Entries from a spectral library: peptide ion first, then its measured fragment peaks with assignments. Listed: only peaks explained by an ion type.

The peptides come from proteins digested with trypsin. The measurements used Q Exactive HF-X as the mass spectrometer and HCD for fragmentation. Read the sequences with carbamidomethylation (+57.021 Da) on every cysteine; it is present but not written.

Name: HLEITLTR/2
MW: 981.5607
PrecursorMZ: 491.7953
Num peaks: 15
110.073 100 imm. H
158.094 6 y1-NH3
175.122 28 y1
197.131 5 IT-H2O internal
215.143 5 IT internal
223.159 55 a2
251.153 54 b2
352.200 5 a3
362.189 12 b3-H2O
380.200 6 b3
482.789 5 p-H2O^2
603.393 20 y5
714.430 5 y6-H2O
732.435 75 y6
845.521 48 y7
Conf.: 98%